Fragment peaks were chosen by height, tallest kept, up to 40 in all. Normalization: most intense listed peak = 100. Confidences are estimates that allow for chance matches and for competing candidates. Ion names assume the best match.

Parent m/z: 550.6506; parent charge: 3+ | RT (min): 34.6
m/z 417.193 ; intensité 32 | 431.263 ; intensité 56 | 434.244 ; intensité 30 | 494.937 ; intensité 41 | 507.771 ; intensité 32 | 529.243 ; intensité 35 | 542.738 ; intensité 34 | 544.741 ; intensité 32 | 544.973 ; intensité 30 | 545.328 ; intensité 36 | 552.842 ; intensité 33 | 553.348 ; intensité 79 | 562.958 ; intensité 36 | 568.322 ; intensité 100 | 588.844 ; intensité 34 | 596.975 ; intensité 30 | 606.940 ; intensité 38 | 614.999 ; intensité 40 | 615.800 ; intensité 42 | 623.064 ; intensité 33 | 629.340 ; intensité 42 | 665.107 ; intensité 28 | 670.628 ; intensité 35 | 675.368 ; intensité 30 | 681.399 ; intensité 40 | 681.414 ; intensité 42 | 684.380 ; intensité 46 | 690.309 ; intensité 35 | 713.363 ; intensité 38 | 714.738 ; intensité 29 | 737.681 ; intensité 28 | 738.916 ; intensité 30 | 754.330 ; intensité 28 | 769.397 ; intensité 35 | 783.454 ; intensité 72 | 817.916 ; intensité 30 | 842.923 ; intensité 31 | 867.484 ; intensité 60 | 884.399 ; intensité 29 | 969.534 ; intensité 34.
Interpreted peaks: 431.26 y5, 568.32 y6, 681.40 y7, 867.48 y8, 434.24 y8++, 553.35 b5, 684.38 b6, 783.45 b7, 969.53 b8, 544.97 precursor-NH3+++, 417.19 internal MVW
Sequence: SRLPVMVWIHGGGLK
How sure: high, 90%
Modifications: none
Monoisotopic mass: 1648.9236 Da
Precursor error: +3.9 ppm
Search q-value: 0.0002
Source protein: Carboxylesterase 1F (Ces1f, Q91WU0)
Neutral mass: 1648.930 Da
Order taken from the database: S1-V5, G11-K15

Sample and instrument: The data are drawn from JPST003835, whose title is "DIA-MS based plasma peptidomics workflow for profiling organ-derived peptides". The sample was obtained from Mus musculus. Sample conditions: material: liver; extract: endogenous peptide extract. Keep in mind that nobody digested this sample with a protease before measuring it. Instrument of acquisition: timsTOF HT.